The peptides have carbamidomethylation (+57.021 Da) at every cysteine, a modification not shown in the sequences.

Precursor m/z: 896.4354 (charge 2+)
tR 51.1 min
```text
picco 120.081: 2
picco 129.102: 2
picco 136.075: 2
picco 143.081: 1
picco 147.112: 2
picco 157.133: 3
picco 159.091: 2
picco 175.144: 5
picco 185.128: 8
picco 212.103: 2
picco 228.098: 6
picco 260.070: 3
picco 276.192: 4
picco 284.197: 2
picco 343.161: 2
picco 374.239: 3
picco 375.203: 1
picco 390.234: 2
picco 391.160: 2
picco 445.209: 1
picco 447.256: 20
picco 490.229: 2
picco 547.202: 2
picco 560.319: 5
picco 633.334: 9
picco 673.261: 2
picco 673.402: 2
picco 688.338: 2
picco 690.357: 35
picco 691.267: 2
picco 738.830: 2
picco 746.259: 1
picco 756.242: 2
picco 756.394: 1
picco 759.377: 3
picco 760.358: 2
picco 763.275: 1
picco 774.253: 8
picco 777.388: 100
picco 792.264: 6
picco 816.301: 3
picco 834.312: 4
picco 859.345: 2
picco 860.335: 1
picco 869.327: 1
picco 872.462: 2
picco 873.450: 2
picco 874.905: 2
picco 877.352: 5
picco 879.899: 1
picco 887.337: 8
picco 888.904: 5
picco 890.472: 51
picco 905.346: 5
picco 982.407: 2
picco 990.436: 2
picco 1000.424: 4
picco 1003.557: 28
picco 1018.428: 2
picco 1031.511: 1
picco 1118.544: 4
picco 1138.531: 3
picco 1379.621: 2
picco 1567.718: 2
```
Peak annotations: 129.102 y1-H2O; 147.112 y1; 157.133 a2; 159.091 imm W; 185.128 b2; 284.197 b3; 374.239 y3; 560.319 y4; 673.402 y5; 859.345 b8-NH3; 1031.511 y8; 1118.544 y9; 1379.621 y11
Likeliest peptide: ALVENM[Oxidation]SDQDIWNLK [fairly confident]
PTMs: oxidation on M6
Precursor error: +3.0 ppm
Cleavages seen: 9 of 14
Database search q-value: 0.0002
Observed mass: 1790.856 Da
Residues whose order the peaks leave open: A1-L2, N5-M6, D8-D10, N13-L14

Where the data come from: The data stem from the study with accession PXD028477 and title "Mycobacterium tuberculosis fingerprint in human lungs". The study's record names Homo sapiens and Mycobacterium tuberculosis H37Rv. Experimental condition: material: exhaled breath condensate; extract: total protein, trypsin digest. Digestion was done with trypsin. Which instrument? Q Exactive HF-X.